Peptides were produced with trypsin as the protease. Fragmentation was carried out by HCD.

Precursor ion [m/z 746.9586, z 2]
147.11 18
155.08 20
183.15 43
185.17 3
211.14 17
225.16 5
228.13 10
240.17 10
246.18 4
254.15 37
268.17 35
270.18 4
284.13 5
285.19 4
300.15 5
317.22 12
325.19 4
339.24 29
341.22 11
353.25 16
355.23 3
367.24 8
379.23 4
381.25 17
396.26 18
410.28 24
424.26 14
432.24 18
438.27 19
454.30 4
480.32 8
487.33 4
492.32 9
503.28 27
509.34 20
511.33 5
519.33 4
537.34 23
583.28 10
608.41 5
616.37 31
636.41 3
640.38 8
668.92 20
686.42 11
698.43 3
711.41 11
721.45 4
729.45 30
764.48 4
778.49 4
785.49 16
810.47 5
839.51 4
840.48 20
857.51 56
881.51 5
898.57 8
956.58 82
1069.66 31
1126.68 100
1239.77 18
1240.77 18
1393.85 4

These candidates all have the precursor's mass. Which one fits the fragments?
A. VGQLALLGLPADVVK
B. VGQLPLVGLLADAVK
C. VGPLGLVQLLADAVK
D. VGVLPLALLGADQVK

Option C, VGPLGLVQLLADAVK.

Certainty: 0.99
Fragment matches: 1126.68 = y11, 956.58 = y9, 857.51 = y8, 183.15 = PL-CO internal, 254.15 = b3, 268.17 = GPL internal, 1069.66 = y10, 616.37 = y6, 729.45 = y7, 339.24 = a4, 503.28 = y5, 537.34 = b6, 509.34 = a6, 155.08 = GP internal, 668.92 = y13^2, 840.48 = y8-NH3, 432.24 = y4, 1240.77 = y12+i, 1239.77 = y12, 396.26 = a5, 147.11 = y1, 211.14 = PL internal, 381.25 = PLGL internal, 424.26 = b5, 317.22 = y3, 341.22 = LVQ internal, 228.13 = VQ internal, 480.32 = PLGLV internal, 367.24 = b4, 300.15 = LAD internal, 1393.85 = y14, 519.33 = b6-H2O, 246.18 = y2, 325.19 = GPLG internal, 764.48 = b8, 270.18 = GLV internal, 454.30 = LVQL internal, 839.51 = y8-H2O, 636.41 = b7, 355.23 = QLL internal